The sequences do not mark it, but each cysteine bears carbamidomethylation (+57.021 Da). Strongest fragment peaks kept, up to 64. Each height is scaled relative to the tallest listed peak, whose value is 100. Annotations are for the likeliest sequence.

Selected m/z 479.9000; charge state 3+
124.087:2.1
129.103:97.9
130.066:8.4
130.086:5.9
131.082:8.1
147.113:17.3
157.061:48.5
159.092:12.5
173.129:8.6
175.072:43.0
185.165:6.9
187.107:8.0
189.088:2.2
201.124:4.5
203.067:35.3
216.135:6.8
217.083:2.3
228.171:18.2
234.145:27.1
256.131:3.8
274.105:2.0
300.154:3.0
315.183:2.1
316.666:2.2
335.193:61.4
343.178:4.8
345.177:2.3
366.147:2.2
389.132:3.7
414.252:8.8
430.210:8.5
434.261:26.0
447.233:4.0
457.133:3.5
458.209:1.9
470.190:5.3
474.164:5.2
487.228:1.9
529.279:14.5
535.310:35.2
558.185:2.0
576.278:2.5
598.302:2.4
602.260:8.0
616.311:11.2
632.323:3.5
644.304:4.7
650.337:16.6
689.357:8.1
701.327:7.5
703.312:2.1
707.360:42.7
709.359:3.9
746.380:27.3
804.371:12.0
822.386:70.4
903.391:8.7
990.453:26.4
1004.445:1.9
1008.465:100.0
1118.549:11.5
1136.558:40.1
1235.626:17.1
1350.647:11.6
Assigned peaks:
- y9, 1008.465
- y1-H2O, 129.103
- y8, 822.386
- y3, 335.193
- a2, 175.072
- y7, 707.360
- y10, 1136.558
- b2, 203.067
- y5, 535.310
- y2, 234.145
- y9-H2O, 990.453
- y4, 434.261
- VK internal, 228.171
- y1, 147.113
- y11, 1235.626
- y6, 650.337
- DVKW internal, 529.279
- y8-H2O, 804.371
- y12, 1350.647
- y10-H2O, 1118.549
- b5, 616.311
- VKW internal, 414.252
- b8, 903.391
- TV-CO internal, 173.129
- KWN[Deamidated] internal, 430.210
- y2-H2O, 216.135
- y1-NH3, 130.086
- WN[Deamidated]GD internal, 474.164
- TV internal, 201.124
- N[Deamidated]GDT internal, 389.132
- y6-H2O, 632.323
- b5-H2O, 598.302
- DT internal, 217.083
- y7-H2O²⁺, 345.177
- y6-H2O²⁺, 316.666
- TS internal, 189.088
- KW internal, 315.183
- GDT internal, 274.105
- KWN[Deamidated]G internal, 487.228
Sequence: SDVKWN[Deamidated]GDTVTSK (confident)
Mods: deamidation on N6
Formula: C61H96N16O24
Error: -0.1 ppm
Cleavages seen: 12 of 12
Neutral mass: 1436.678 Da
Residues whose order the peaks leave open: none

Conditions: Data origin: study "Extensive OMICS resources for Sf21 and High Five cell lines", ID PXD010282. The study covers Spodoptera frugiperda and Trichoplusia ni. Experimental condition: strain: High Five; material: cells; extract: tryptic peptides, high pH reversed-phase prefractionated; method: MaxQuant Andromeda peak list, HCD FTMS. The enzyme used for digestion was trypsin. The peak lists were processed by MaxQuant, which moves fragments of known charge to their 1+ m/z.